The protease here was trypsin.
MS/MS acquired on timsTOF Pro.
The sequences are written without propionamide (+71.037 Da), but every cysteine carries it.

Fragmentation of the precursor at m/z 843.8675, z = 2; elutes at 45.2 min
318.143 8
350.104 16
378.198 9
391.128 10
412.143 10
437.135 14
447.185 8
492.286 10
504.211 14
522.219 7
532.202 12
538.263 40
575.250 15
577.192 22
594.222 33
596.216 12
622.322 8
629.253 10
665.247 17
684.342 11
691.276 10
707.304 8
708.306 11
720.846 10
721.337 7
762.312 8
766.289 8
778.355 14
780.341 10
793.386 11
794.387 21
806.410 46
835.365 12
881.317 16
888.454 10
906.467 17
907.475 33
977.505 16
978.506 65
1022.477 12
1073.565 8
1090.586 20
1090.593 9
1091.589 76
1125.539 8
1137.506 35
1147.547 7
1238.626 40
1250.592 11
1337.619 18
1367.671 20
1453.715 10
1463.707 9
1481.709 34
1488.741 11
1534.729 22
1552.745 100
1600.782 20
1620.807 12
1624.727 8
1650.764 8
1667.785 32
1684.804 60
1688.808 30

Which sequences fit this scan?
- M[Oxidation]SDSLDTDPSMLGSSK - 99%

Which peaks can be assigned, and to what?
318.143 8 unknown
350.104 16 b(3)
378.198 9 y(4)
391.128 10 unknown
412.143 10 unknown
437.135 14 b(4)
447.185 8 unknown
492.286 10 unknown
504.211 14 unknown
522.219 7 unknown
532.202 12 b(5)-H2O
538.263 40 unknown
575.250 15 unknown
577.192 22 unknown
594.222 33 unknown
596.216 12 unknown
622.322 8 y(6)
629.253 10 unknown
665.247 17 b(6)
684.342 11 unknown
691.276 10 unknown
707.304 8 unknown
708.306 11 unknown
720.846 10 unknown
721.337 7 unknown
762.312 8 unknown
766.289 8 b(7)
778.355 14 unknown
780.341 10 unknown
793.386 11 unknown
794.387 21 unknown
806.410 46 y(8)
835.365 12 prec-NH3++
881.317 16 b(8)
888.454 10 unknown
906.467 17 unknown
907.475 33 unknown
977.505 16 unknown
978.506 65 unknown
1022.477 12 y(10)
1073.565 8 unknown
1090.586 20 unknown
1090.593 9 unknown
1091.589 76 unknown
1125.539 8 unknown
1137.506 35 y(11)
1147.547 7 unknown
1238.626 40 unknown
1250.592 11 y(12)
1337.619 18 y(13)
1367.671 20 unknown
1453.715 10 unknown
1463.707 9 unknown
1481.709 34 unknown
1488.741 11 unknown
1534.729 22 unknown
1552.745 100 unknown
1600.782 20 unknown
1620.807 12 unknown
1624.727 8 unknown
1650.764 8 unknown
1667.785 32 unknown
1684.804 60 unknown
1688.808 30 unknown

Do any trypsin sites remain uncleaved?
No, none.

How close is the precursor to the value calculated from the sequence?
The error is +4.8 ppm, given a calculated m/z of 843.8635.